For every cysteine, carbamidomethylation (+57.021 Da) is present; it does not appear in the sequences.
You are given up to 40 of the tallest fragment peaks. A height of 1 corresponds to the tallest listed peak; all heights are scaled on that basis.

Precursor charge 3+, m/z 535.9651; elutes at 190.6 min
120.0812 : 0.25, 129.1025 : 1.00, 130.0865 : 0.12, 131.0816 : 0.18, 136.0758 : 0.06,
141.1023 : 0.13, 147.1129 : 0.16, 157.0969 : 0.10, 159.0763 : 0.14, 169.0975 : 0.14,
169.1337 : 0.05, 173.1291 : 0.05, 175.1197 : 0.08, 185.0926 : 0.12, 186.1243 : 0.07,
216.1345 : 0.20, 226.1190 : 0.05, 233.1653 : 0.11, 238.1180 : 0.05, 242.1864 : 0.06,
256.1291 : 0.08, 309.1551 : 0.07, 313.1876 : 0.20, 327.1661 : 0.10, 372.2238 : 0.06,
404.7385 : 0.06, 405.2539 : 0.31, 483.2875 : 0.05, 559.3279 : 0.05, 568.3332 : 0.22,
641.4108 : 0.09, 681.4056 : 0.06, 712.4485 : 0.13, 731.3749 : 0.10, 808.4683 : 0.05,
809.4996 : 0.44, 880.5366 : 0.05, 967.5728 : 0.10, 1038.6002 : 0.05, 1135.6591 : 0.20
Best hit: ASPSKPASAPALRPGAK
Confidence in the match: 0.90
Modified residues: none; Chemical formula: C70H120N22O21; Explained intensity: 81%; Organism: Felis catus
Peak labels:
129.1025  y_1-H2O
130.0865  y_1-NH3
131.0816  a_2
141.1023  int(PA-CO)
147.1129  y_1
157.0969  int(SP-CO)
159.0763  b_2
169.0975  int(PA)
185.0926  int(SP)
216.1345  int(SK)
226.1190  int(PGA)
238.1180  b_3-H2O
256.1291  b_3
313.1876  int(PSK)
327.1661  int(PASA)
372.2238  y_4
405.2539  y_8^2
483.2875  y_15^3
559.3279  y_12-H2O^2
568.3332  y_12^2
641.4108  y_6
712.4485  y_7
809.4996  y_8
880.5366  y_9
967.5728  y_10
1038.6002  y_11
1135.6591  y_12

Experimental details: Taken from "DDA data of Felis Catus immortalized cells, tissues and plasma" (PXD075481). Biological source: Felis catus. The sample: material: brain tissue; health: healthy. Proteolysis: trypsin. For these measurements the instrument was Q Exactive HF and fragmentation was done by HCD.